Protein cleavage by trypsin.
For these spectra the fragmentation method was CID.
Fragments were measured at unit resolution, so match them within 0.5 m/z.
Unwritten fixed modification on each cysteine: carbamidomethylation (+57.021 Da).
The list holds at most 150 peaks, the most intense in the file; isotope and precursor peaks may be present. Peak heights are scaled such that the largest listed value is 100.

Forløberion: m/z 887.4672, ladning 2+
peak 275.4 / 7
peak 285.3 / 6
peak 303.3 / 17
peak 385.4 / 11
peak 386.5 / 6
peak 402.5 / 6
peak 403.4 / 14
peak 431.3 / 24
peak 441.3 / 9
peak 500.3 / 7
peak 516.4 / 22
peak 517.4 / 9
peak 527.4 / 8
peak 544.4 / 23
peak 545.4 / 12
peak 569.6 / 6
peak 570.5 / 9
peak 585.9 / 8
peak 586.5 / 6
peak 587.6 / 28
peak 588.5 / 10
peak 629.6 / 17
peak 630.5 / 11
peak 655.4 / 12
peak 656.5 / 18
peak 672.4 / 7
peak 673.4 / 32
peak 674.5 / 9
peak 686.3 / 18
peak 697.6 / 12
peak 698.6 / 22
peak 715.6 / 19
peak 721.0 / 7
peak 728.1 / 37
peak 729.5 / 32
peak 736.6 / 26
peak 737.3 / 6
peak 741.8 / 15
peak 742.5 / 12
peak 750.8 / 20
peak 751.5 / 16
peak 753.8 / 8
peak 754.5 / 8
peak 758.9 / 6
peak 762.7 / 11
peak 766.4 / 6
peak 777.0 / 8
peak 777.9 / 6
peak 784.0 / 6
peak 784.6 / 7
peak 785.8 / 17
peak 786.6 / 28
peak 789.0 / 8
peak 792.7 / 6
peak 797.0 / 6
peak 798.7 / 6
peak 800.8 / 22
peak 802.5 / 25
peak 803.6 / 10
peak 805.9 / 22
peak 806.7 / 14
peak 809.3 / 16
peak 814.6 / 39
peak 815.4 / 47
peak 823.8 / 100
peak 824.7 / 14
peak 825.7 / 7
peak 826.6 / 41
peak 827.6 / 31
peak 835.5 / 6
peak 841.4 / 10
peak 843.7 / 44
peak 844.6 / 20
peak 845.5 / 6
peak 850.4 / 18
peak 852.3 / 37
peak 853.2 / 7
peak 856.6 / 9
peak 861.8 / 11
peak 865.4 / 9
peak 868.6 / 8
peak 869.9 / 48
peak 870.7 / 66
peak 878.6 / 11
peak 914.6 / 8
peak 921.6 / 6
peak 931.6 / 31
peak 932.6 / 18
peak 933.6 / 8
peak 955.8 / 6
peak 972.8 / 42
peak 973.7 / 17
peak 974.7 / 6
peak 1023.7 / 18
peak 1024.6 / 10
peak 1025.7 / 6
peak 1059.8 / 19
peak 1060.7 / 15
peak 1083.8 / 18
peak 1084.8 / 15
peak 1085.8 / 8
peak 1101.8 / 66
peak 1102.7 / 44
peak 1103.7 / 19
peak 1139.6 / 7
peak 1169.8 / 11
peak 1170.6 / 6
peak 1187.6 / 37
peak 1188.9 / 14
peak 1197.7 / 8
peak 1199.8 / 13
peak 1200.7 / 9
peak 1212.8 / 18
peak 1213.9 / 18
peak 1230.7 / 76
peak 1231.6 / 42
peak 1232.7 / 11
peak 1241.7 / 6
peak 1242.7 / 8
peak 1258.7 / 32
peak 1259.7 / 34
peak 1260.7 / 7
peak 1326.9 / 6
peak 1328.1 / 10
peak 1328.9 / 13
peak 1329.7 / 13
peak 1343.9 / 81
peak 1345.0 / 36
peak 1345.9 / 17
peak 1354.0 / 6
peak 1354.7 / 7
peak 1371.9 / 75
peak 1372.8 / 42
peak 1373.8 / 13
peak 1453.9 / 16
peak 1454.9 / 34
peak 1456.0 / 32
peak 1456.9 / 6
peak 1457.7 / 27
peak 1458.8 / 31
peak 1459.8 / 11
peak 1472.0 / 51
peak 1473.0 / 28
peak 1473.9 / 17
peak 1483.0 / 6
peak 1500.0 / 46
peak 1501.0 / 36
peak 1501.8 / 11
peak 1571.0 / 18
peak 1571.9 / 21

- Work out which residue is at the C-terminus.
  It is lysine (K).

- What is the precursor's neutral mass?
  With 1.00728 as the proton mass, (m/z − 1.00728) × 2 = 1772.920 Da.

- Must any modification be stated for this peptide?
  Yes, modified as follows: methylation on K2.

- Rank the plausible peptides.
    CK(+14.02)QLEEEQQALQKK, 0.90

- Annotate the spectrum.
  y5: 587.6
y6: 715.6
y7: 843.7
y8: 972.8
y9: 1101.8
y10: 1230.7
y11: 1343.9
y12: 1472.0
y12^2: 736.6
b2: 303.3
b3: 431.3
b4: 544.4
b5: 673.4
b6: 802.5
b7: 931.6
b8: 1059.8
b9: 1187.6
b10: 1258.7
b11: 1371.9
b12: 1500.0
b13^2: 814.6
y3-H2O: 385.4
y5-H2O: 569.6
y6-H2O: 697.6
y6-NH3: 698.6
y9-H2O: 1083.8
y10-H2O: 1212.8
y11-NH3: 1326.9
y12-H2O: 1453.9
b2-H2O: 285.3
b4-NH3: 527.4
b5-H2O: 655.4
b5-NH3: 656.5
b6-H2O: 784.6
b7-NH3: 914.6
b10-NH3: 1241.7
b12-NH3: 1483.0
a3 or y3: 403.4
y4 or a4: 516.4
precursor-H2O^2: 878.6
y5 M+1: 588.5
b5 M+1: 674.5
b6 M+1: 803.6
y7 M+1: 844.6
b7 M+1: 932.6
y8 M+1: 973.7
b8 M+1: 1060.7
y9-H2O M+1: 1084.8
y9 M+1: 1102.7
y10 M+1: 1231.6
y11 M+1: 1345.0
b11 M+1: 1372.8
y12 M+1: 1473.0
b12 M+1: 1501.0

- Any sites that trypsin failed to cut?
  Cleavage was missed after K13, for a total of 1.

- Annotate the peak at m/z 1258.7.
  You are looking at b10 at m/z 1258.7, which corresponds to the first 10 residues (CKQLEEEQQA), charge 1+.

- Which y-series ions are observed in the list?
  y5, y6, y7, y8, y9, y10, y11 and y12.